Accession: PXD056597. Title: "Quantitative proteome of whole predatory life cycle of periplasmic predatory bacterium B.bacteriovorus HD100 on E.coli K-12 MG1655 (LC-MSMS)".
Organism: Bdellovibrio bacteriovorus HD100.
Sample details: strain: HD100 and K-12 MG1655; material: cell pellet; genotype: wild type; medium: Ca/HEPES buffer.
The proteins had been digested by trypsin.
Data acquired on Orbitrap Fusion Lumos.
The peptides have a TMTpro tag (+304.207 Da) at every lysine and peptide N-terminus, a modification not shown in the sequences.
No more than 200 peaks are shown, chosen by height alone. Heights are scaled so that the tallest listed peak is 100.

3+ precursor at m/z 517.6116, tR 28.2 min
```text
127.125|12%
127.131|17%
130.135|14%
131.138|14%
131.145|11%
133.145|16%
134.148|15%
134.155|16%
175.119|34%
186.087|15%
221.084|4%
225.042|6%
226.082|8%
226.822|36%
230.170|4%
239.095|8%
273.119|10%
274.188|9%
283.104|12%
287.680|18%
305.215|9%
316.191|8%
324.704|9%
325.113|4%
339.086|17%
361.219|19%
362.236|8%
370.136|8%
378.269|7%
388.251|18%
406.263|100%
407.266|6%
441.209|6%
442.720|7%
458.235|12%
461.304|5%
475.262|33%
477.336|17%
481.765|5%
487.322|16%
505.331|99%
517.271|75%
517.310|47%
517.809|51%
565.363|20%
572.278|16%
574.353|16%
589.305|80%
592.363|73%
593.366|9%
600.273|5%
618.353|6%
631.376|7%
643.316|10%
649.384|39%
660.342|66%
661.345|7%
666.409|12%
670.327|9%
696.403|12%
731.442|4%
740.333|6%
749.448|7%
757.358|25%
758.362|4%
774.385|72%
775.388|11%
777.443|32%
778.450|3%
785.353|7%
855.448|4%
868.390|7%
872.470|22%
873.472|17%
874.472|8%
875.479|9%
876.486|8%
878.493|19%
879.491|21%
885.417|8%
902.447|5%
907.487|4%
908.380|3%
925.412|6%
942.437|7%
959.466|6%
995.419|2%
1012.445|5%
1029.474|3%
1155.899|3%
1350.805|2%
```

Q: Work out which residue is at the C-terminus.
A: Arginine, written R.

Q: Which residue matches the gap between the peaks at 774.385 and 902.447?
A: A difference of 128.062 is observed; it matches glutamine (Q), residue mass 128.059.

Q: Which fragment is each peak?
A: 175.119: y1, 274.188: y2, 361.219: y3, 475.262: y4, 589.305: y5, 660.342: y6, 774.385: y7, 902.447: y8, 959.466: y9, 406.263: b1, 505.331: b2, 592.363: b3, 649.384: b4, 777.443: b5, 458.235: y4-NH3, 572.278: y5-NH3, 643.316: y6-NH3, 757.358: y7-NH3, 885.417: y8-NH3, 442.720: y8-H2O++, 942.437: y9-NH3, 1029.474: y10-NH3, 487.322: b2-H2O, 574.353: b3-H2O, 631.376: b4-H2O, 378.269: a1, 477.336: a2, 749.448: a5, 186.087: GQ internal, 273.119: SGQ internal, 305.215: whole tag, 127.125: reporter, 127.131: reporter, 130.135: reporter, 131.138: reporter, 131.145: reporter, 133.145: reporter, 134.148: reporter, 134.155: reporter, 407.266: b1 isotope, 593.366: b3 isotope, 661.345: y6 isotope, 758.362: y7-NH3 isotope, 775.388: y7 isotope, 778.450: b5 isotope

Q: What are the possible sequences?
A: TVSGQNANNSVR
Confidence: almost certain, 99%